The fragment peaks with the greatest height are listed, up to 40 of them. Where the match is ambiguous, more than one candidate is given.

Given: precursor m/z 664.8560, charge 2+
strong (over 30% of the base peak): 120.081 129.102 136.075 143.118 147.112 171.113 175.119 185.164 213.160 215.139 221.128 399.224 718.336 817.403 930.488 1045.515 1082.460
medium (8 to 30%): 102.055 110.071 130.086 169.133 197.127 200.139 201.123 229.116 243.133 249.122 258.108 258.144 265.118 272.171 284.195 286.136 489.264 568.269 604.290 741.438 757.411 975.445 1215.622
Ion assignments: 147.11 y1 +K, 489.26 y4 +NVE, 604.29 y5 +D, 718.34 y6 +N, 817.40 y7 +V, 930.49 y8 +L, 1045.52 y9 +D, 1215.62 y11 +GI, 171.11 b2 +LG, 284.20 b3 +I, 399.22 b4 +D, 129.10 y1-H2O, 130.09 y1-NH3, 258.14 y2-H2O, 143.12 a2, 185.16 LV-CO internal, 201.12 ID-CO internal, 213.16 LV internal, 229.12 ID internal, 102.06 Imm-E
Candidate: LGIDLVNDNVEK, probability 0.99
Formula: C57H97N15O21
Error: -0.7 ppm
Explained intensity: 56%
Backbone bonds with an ion: 9 of 11
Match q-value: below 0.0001
Source protein: Tektin (100117356, A0A7M7H5I6)
Residues: 136-147
Taxon: Nasonia vitripennis
Order taken from the database: N9-E11

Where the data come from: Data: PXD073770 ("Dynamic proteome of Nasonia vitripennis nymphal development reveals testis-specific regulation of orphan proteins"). Sample: Nasonia vitripennis. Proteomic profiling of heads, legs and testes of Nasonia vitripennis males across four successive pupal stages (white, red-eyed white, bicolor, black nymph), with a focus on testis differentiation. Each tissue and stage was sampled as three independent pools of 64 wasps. The digesting enzyme was trypsin. Which instrument? Q Exactive HF.